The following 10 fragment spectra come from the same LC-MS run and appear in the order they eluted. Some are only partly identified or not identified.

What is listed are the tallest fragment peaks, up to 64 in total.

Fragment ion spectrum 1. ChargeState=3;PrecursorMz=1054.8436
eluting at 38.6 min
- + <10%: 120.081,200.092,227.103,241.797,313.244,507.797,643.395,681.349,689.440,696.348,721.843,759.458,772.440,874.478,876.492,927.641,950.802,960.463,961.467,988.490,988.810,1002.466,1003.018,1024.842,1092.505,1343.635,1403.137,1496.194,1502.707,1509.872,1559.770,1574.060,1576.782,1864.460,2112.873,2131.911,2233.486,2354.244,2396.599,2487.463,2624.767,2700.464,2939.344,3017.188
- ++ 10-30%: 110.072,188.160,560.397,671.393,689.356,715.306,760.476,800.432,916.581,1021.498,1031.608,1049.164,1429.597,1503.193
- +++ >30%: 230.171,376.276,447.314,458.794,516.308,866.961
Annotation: immonium H (110.07); whole tag (230.17); y1 (376.28); y2 (447.31); y6++ (458.79); y7-NH3++ (507.80); y7++ (516.31); y3 (560.40); a3 (643.40); b3 (671.39); y10++ (689.36); y4 (689.44); b9++ (715.31); y5 (760.48); a4 (772.44); b4 (800.43); y13++ (866.96); y6 (916.58); b5 (960.46); b5 M+1 (961.47); y7 (1031.61); b9 (1429.60); b15-H2O (2112.87)
Candidate: [TMT6plex]-VNK[Succinyl]EC[Carbamidomethyl]C[Carbamidomethyl]HGDLLEC[Carbamidomethyl]ADDRAELAK[TMT6plex] picked at isotope +1
Certainty: 90%

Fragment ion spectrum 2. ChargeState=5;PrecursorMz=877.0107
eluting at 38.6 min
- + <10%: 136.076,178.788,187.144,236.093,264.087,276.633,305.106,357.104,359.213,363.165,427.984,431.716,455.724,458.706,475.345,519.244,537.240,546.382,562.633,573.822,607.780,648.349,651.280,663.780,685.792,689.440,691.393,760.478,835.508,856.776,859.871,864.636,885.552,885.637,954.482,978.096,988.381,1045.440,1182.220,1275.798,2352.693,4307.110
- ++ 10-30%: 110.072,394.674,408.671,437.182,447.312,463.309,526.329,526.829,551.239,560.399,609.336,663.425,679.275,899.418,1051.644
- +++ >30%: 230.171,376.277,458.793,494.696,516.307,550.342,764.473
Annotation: immonium H (110.07); immonium Y (136.08); whole tag (230.17); b1 (359.21); y1 (376.28); b4++ (408.67); b5++ (437.18); y2 (463.31); b6++ (494.70); b2 (519.24); y3 (550.34); b7++ (551.24); b8++ (607.78); a3 (651.28); y4 (663.43); b3 (679.28); y5 (764.47); y6 (835.51); b6 (988.38)
Candidate: [TMT6plex]-EC[Carbamidomethyl]C[Carbamidomethyl]HGDLLEC[Carbamidomethyl]ADDRAELAK[TMT6plex]YM[Oxidation]C[Carbamidomethyl]EN[Deamidated]QATISSK[TMT6plex] picked at isotope +2
Certainty: 55%
Other possibilities: [TMT6plex]-EC[Carbamidomethyl]C[Carbamidomethyl]HGDLLEC[Carbamidomethyl]ADDRAELAK[TMT6plex]YM[Oxidation]C[Carbamidomethyl]ENQATISSK[TMT6plex] picked at isotope +3 (prob. 20%); [TMT6plex]-EC[Carbamidomethyl]C[Carbamidomethyl]HGDLLEC[Carbamidomethyl]ADDRAELAK[TMT6plex]YM[Oxidation]C[Carbamidomethyl]ENQ[Deamidated]ATISSK[TMT6plex] picked at isotope +2 (prob. 15%)
The extra dalton could be deamidation or an isotope peak.

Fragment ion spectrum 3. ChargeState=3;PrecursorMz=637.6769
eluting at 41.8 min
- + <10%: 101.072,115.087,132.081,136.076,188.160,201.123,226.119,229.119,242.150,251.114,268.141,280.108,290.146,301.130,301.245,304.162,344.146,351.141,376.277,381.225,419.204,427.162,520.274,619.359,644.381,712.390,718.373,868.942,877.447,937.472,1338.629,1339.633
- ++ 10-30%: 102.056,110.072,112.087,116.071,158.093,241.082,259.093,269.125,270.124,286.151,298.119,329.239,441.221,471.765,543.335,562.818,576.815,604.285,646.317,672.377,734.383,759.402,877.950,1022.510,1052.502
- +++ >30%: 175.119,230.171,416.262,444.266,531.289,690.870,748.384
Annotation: immonium Q (101.07); immonium E (102.06); immonium R-NH3 (112.09); y1-NH3 (158.09); y1 (175.12); internal VE-CO (201.12); internal VE (229.12); whole tag (230.17); internal LQ (242.15); y2-NH3 (286.15); a1 (301.25); b1 (329.24); internal DVE (344.15); y3 (416.26); b2 (444.27); b7++ (520.27); y4 (531.29); b3 (543.34); b8++ (576.82); a4 (644.38); y5 (646.32); b4 (672.38); b10++ (690.87); y12++ (734.38); b11++ (748.38); y6 (759.40); b7-NH3 (1022.51)
Candidate: [TMT6plex]-VDVERD[Dehydrated]NLIDDLQR
Certainty: 85%

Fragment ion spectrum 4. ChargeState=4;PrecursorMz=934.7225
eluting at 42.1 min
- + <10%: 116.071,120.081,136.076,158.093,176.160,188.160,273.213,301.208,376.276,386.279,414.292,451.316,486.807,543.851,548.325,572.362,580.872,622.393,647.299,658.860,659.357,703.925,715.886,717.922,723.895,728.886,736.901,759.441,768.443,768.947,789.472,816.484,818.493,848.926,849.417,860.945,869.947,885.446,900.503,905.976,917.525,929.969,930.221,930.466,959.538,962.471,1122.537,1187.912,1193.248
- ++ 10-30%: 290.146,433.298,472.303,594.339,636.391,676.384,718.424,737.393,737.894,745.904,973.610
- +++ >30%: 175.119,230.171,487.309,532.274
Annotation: immonium Y (136.08); y1-NH3 (158.09); y1 (175.12); whole tag (230.17); a1 (273.21); y2 (290.15); b1 (301.21); b3++ (386.28); b2 (414.29); b5++ (487.31); y4 (532.27); b6++ (543.85); b7++ (572.36); b8++ (636.39); y5 (647.30); b9++ (717.92); b9++ M+1 (718.42); y11-H2O++ (736.90); y11-NH3++ (737.39); y11-NH3++ M+1 (737.89); y11++ (745.90); b10-H2O++ (759.44); b10++ (768.44); b10++ M+1 (768.95); b12++ (905.98); precursor-NH3++++ (929.97); precursor-NH3++++ M+1 (930.22); precursor-NH3++++ M+2 (930.47); y15++ (962.47); b5 (973.61); b16++ (1122.54)
Candidate: [TMT6plex]-ALK[TMT6plex]SDIGQYTC[Carbamidomethyl]DC[Carbamidomethyl]GTDQTSGK[TMT6plex]LDIEDR picked at isotope +2
Certainty: 99%

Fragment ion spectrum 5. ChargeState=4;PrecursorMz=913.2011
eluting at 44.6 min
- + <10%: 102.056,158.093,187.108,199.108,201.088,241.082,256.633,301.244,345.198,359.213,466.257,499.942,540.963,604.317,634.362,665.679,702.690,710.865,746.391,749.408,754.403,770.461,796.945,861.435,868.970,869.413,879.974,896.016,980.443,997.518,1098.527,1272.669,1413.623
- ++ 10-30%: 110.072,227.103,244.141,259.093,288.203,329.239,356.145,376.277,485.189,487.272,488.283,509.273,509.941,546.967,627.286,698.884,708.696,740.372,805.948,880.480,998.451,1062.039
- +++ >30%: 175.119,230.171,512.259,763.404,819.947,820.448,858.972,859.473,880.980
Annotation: immonium E (102.06); immonium H (110.07); y1-NH3 (158.09); y1 (175.12); internal PE-CO (199.11); internal AE (201.09); internal PE (227.10); whole tag (230.17); internal EE-H2O (241.08); y4++ (256.63); internal EE (259.09); internal PEE (356.15); b1 (359.21); b9+++ (466.26); internal PEEE (485.19); b3 (487.27); b10+++ (509.27); y4 (512.26); b11+++ (546.97); y5 (627.29); b8++ (634.36); b9++ (698.88); y6 (740.37); b10-H2O++ (754.40); b10++ (763.40); b11++ (819.95); b11++ M+1 (820.45); b12-H2O++ (859.47); y7 (869.41); y8-H2O (980.44); b14++ (997.52); y8 (998.45); b15++ (1062.04)
Candidate: [TMT6plex]-EAGHGTQK[TMT6plex]EEIPEEELAEDVEEIDHAER picked at isotope +2
Certainty: 99%

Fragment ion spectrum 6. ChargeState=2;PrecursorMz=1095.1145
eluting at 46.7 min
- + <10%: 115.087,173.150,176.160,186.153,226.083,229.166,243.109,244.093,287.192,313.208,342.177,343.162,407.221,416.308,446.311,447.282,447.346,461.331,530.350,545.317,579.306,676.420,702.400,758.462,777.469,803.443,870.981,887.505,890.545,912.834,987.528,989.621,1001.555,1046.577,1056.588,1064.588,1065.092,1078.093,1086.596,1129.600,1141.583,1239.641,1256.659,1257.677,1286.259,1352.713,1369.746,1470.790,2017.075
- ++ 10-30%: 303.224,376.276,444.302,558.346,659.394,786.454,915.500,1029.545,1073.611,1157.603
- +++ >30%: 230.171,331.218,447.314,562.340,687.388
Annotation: internal NE-H2O (226.08); whole tag (230.17); internal NQ (243.11); internal NE (244.09); a1 (303.22); b1 (331.22); internal NQV (342.18); internal NEV (343.16); y1 (376.28); a2 (416.31); b2 (444.30); y2 (447.31); a3 (530.35); y3-NH3 (545.32); b3 (558.35); y3 (562.34); a4 (659.39); b4 (687.39); a5 (758.46); b5 (786.45); a6 (887.51); b6 (915.50); b7 (1029.55); a8 (1129.60); b8 (1157.60); b9-NH3 (1239.64); b9 (1256.66); b10 (1369.75); b11 (1470.79)
Candidate: [TMT6plex]-TINEVENQVLTRDAK[TMT6plex] picked at isotope +1
Certainty: 90%

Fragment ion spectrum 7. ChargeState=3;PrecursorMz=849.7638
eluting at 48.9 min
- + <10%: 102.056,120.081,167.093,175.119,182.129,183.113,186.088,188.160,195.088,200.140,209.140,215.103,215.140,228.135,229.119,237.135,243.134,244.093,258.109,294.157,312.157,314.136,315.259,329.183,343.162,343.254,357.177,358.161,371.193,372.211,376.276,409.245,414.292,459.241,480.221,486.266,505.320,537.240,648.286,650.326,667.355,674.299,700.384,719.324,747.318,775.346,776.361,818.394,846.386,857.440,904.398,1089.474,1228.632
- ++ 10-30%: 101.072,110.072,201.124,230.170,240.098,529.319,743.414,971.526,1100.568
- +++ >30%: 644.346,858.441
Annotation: immonium Q (101.07); immonium E (102.06); immonium H (110.07); internal HG-CO (167.09); internal AN (186.09); internal HG (195.09); internal QV-CO (200.14); internal HV-CO (209.14); internal DV (215.10); internal LE-CO (215.14); internal QV (228.14); y2-H2O (229.12); whole tag (230.17); internal HV (237.14); internal EQ-H2O (240.10); internal LE (243.13); internal NE (244.09); internal EQ (258.11); internal GHV (294.16); a1 (315.26); internal VGAD (343.16); b1 (343.25); y4-H2O (357.18); internal DLE (358.16); internal LEQ (371.19); b2 (414.29); b3 (529.32); b4 (644.35); y7-H2O (650.33); b5 (743.41); b6 (858.44); b7 (971.53); b8 (1100.57); b9 (1228.63)
Candidate: [TMT6plex]-LADDVDLEQVANETHGHVGADL
Certainty: 90%

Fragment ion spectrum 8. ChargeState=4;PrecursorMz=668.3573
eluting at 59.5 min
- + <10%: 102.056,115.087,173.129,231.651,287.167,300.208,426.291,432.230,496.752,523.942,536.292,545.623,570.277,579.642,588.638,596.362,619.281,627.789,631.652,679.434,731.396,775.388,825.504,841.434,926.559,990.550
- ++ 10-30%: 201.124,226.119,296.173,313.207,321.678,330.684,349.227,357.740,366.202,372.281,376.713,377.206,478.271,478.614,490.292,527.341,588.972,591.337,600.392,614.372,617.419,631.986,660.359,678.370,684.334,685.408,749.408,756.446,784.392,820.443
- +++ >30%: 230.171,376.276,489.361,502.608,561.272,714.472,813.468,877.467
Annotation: immonium E (102.06); internal IS-CO (173.13); internal IS (201.12); internal PQ (226.12); whole tag (230.17); y4-NH3++ (349.23); y4++ (357.74); y1 (376.28); b1 (377.21); b2-CH4SO (426.29); y5-H2O++ (432.23); y2 (489.36); b2 (490.29); y6-H2O++ (496.75); b3-CH4SO (527.34); y7-H2O++ (561.27); y7++ (570.28); b3 (591.34); y3-NH3 (600.39); b4-CH4SO (614.37); y3 (617.42); y8-NH3++ (619.28); y8++ (627.79); b4-H2O (660.36); b4 (678.37); y9++ (684.33); b5-CH4SO (685.41); y4 (714.47); b5-H2O (731.40); b5 (749.41); b6-CH4SO (756.45); y11-H2O++ (775.39); y11++ (784.39); b7-CH4SO (813.47); b6 (820.44); b7 (877.47); b8-CH4SO (926.56); b8 (990.55)
Candidate: [TMT6plex]-M[Oxidation]ITSAAGIISLLDEEEPQLK[TMT6plex] with a calcium ion in place of two protons (+37.947 Da) (unlocalised)
Certainty: 90%

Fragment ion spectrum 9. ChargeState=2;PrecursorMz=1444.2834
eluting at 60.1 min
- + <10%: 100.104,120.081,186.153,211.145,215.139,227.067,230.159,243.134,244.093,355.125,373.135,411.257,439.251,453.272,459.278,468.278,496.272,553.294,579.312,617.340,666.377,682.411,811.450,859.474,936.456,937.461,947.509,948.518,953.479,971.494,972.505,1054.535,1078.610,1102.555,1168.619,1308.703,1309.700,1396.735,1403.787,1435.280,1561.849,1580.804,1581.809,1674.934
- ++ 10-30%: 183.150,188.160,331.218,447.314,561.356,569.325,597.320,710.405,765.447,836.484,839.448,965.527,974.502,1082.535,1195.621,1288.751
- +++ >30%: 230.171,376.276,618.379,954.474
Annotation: immonium F (120.08); whole tag (230.17); internal EDQ-H2O (355.13); internal EDQ (373.14); y1 (376.28); y2 (447.31); internal PLLE (453.27); y3 (561.36); y4 (618.38); y5 (765.45); y6 (836.48); y7-H2O (947.51); y7-H2O M+1 (948.52); y7 (965.53); y8 (1078.61); y10 (1288.75); precursor-H2O++ (1435.28)
Candidate: [TMT6plex]-K[Succinyl]GTLEDQIISANPLLEAFGNAK[TMT6plex]
Certainty: 40%

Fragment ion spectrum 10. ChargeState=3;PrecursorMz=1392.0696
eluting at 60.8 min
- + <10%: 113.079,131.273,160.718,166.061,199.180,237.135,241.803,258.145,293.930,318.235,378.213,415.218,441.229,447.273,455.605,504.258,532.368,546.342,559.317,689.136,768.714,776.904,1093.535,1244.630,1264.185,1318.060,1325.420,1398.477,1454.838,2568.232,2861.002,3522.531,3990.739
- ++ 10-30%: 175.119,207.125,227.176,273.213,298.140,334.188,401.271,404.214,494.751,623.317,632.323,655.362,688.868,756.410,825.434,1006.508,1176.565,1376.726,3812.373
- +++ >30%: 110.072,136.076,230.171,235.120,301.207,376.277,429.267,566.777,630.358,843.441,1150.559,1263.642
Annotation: immonium H (110.07); immonium Y (136.08); y1 (175.12); internal LL-CO (199.18); internal PH-CO (207.13); internal LL (227.18); whole tag (230.17); internal PH (235.12); internal HV (237.14); internal SGL (258.15); a1 (273.21); b1 (301.21); internal PHV (334.19); a2 (401.27); internal DSLV (415.22); b2 (429.27); internal PHVL (447.27); internal PHVLV (546.34); y5 (559.32); y6 (630.36); b4 (655.36); b5 (756.41); b6-H2O (825.43); b6 (843.44); b7 (1006.51); b8 (1093.54); b9 (1150.56); y12-CH4SO (1176.57); b10 (1263.64); b11 (1376.73)
Candidate: [TMT6plex]-AQPETSYSGLLIDSLVLQPHVLVLEM[Oxidation]FSGGDAAALER picked at isotope +2
Certainty: 80%

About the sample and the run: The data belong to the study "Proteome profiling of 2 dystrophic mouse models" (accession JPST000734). Species: Mus musculus. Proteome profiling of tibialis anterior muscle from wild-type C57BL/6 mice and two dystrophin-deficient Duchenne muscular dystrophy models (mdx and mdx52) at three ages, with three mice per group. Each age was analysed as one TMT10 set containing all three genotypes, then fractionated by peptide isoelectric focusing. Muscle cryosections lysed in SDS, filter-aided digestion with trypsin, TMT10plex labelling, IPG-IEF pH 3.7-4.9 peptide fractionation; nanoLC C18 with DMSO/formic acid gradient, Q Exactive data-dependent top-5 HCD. Experimental condition: strain: C57BL/6 background; material: tibialis anterior muscle; health: mixed: healthy and Duchenne muscular dystrophy models; time: 80 weeks of age; multiplexed genotypes: wild type, mdx, mdx52 (3 mice each); fraction: IEF fraction 27. Enzymatic digestion was performed using trypsin. Setup: Q Exactive, HCD.